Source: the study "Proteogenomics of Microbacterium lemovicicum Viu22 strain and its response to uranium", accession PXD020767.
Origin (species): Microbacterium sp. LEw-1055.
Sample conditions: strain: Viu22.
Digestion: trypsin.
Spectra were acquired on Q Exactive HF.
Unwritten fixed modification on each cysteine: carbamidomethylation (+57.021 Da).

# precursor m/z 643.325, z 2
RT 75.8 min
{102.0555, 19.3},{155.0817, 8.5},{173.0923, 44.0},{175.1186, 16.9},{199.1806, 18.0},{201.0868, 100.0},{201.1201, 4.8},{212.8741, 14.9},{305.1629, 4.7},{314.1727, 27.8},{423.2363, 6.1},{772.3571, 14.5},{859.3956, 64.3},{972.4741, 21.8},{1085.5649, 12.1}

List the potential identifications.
{"AELLSEGYTFR": "99%"}

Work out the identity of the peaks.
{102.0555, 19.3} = imm. E,{155.0817, 8.5} = unassigned,{173.0923, 44.0} = a2,{175.1186, 16.9} = y1,{199.1806, 18.0} = unassigned,{201.0868, 100.0} = b2,{201.1201, 4.8} = unassigned,{212.8741, 14.9} = unassigned,{305.1629, 4.7} = y2-NH3,{314.1727, 27.8} = b3,{423.2363, 6.1} = y3,{772.3571, 14.5} = y6,{859.3956, 64.3} = y7,{972.4741, 21.8} = y8,{1085.5649, 12.1} = y9

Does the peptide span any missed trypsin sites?
None present.